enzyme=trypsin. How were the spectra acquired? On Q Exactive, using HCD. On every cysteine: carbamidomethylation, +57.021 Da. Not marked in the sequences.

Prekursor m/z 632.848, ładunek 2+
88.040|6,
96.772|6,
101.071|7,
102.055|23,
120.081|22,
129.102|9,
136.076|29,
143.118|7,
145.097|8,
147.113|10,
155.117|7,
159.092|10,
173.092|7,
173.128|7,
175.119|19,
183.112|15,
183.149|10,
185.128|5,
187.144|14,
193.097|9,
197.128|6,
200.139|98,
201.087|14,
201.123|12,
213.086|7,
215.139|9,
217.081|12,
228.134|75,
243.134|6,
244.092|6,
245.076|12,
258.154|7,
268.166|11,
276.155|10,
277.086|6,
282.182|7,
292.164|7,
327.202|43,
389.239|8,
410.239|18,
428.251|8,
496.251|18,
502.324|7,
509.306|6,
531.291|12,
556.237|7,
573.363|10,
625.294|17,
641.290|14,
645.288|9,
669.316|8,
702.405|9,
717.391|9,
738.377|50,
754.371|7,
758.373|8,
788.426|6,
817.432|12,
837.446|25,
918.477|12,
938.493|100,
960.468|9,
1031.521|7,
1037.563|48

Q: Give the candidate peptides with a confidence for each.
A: NLVTVIESAYR [99%]

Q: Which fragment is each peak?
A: 175.119 y1+, 496.251 y4+, 625.294 y5+, 738.377 y6+, 837.446 y7+, 938.493 y8+, 1037.563 y9+, 228.134 b2+, 327.202 b3+, 428.251 b4+, 410.239 b4-H2O+, 509.306 b5-H2O+, 200.139 a2+, 173.128 VT-CO internal, 183.112 VT-H2O internal, 201.123 VT internal, 215.139 IE-CO internal, 217.081 ES internal, 243.134 IE internal, 102.055 imm. E, 136.076 imm. Y

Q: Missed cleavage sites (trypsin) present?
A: No.

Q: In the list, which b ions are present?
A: b2, b3 and b4.